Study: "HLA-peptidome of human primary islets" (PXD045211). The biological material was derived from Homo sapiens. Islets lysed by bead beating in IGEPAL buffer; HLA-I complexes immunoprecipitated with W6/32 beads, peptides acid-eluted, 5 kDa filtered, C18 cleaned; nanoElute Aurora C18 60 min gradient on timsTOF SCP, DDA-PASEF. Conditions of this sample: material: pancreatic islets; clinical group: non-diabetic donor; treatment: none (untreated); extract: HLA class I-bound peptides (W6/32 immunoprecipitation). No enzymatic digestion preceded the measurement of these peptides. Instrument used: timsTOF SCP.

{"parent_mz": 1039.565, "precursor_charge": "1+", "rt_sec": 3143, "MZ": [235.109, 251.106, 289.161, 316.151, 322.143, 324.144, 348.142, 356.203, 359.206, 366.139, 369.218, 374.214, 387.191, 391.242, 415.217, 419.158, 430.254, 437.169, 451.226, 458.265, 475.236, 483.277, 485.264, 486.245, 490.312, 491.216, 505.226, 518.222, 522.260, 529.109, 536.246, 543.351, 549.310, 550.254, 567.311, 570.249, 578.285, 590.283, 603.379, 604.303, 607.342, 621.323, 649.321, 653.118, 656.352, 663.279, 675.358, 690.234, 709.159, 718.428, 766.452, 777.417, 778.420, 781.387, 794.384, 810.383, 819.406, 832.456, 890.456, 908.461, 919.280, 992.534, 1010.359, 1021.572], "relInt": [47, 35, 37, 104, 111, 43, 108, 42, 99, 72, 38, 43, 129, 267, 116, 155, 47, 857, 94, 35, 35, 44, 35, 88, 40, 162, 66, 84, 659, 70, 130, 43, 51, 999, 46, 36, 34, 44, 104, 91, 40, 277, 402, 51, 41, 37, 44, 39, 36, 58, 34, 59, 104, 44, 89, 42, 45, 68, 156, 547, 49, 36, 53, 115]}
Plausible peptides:
1. AYSDIVKMI (0.95)
Chemical formula: C47H78N10O14S
Theoretical neutral mass: 1038.5420 Da
Matched intensity: 63%
Bonds covered: 7 of 8
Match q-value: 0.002
Species: Homo sapiens
Observed mass: 1038.558 Da
Residues whose order the peaks leave open: A1-Y2
Assignments: 235.109 [b2] | 251.106 [int YS] | 316.151 [int SDI] | 322.143 [b3] | 391.242 [y3] | 415.217 [int SDIV] | 419.158 [b4-H2O] | 437.169 [b4] | 490.312 [y4] | 522.260 [a5] | 550.254 [b5] | 621.323 [a6] | 649.321 [b6] | 718.428 [y6] | 777.417 [b7] | 890.456 [b8-H2O] | 908.461 [b8]